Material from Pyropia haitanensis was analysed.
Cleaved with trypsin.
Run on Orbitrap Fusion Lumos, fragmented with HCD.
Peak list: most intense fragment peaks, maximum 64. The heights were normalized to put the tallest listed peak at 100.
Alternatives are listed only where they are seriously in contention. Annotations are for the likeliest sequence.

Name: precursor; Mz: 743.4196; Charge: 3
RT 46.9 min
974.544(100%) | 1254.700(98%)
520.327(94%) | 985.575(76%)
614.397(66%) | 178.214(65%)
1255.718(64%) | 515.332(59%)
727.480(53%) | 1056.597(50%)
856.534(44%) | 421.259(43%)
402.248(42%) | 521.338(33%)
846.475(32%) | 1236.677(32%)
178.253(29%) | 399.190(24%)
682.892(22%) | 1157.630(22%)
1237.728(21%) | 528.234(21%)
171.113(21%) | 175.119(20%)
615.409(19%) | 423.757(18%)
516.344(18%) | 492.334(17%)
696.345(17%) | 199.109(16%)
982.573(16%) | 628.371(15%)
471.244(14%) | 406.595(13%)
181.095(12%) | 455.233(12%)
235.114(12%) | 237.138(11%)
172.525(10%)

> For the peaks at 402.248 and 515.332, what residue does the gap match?
The peaks are 113.084 apart, matching leucine or isoleucine (L/I) with residue mass 113.084.

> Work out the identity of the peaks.
y1 (175.119) | y4 (402.248) | y5 (515.332) | y6 (614.397) | y7 (727.480) | y8 (856.534) | y9 (985.575) | y10 (1056.597) | y11 (1157.630) | y12 (1254.700) | b2 (171.113) | b4 (421.259) | b5 (520.327) | b8 (846.475) | b9 (974.544) | y12-H2O (1236.677) | y13-H2O++ (682.892) | internal PT (199.109) | internal PTAE (399.190) | internal EEIV (471.244) | internal PTAEE (528.234)

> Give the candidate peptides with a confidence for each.
VALHVPTQQPTAEEIVIGAVR (almost certain)

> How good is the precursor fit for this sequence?
Error in ppm: +2.0 (calculated m/z 743.4181).

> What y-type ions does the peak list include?
y1, y4, y5, y6, y7, y8, y9, y10, y11 and y12.

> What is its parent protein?
Uncharacterized protein (I4F81_003449, A0ACC3BTD1, Pyropia yezoensis), residues 43 to 63.

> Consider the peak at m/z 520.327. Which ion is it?
m/z 520.327: b5, the first 5 residues (VALHV), charge 1+.